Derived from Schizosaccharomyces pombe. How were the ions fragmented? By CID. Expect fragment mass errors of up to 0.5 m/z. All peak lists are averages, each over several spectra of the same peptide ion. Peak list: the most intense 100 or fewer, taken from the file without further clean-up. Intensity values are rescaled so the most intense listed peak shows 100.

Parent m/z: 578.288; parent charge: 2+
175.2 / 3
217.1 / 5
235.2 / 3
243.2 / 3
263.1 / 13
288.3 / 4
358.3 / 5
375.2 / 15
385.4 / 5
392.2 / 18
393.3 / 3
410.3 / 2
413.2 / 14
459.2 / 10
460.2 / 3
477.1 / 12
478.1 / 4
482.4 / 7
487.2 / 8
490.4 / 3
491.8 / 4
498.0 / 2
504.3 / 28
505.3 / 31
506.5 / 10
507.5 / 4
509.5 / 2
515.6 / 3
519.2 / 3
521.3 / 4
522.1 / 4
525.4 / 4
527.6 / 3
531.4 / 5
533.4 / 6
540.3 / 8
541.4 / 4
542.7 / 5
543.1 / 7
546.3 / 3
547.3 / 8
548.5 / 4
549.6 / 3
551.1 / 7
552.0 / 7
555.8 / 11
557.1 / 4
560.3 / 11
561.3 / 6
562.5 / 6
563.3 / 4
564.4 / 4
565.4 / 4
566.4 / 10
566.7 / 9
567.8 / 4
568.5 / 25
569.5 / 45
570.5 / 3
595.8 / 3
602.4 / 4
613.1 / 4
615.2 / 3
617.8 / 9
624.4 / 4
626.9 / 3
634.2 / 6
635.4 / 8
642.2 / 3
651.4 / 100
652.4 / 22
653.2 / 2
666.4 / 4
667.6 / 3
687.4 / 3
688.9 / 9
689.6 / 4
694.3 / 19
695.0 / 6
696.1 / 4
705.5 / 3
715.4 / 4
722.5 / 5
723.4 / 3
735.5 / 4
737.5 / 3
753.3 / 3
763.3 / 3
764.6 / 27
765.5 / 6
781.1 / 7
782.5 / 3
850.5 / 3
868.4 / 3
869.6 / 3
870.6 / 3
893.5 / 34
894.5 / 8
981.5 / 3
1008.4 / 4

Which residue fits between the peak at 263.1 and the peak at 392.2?
They sit 129.1 apart, and that matches glutamate (E) (residue mass 129.0).

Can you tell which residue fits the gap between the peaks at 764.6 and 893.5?
They sit 128.9 apart, and that matches glutamate (E) (residue mass 129.0).

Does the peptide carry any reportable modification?
Negative.

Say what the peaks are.
y1+ (175.2) | y2+ (288.3) | y3+ (375.2) | y4+ (504.3) | y5+ (651.4) | y6+ (764.6) | y7+ (893.5) | b2+ (263.1) | b3+ (392.2) | b4+ (505.3) | b7+ (868.4) | b8+ (981.5) | y3-NH3+ (358.3) | b7-H2O+ (850.5) | a2+ (235.2) | parent-H2O++ (569.5) | b3+ isotope (393.3) | y6+ isotope (765.5) | y7+ isotope (894.5)

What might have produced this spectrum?
FDEIFESLR
Chance of being right: 0.99

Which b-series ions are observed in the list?
b2, b3, b4, b7 and b8.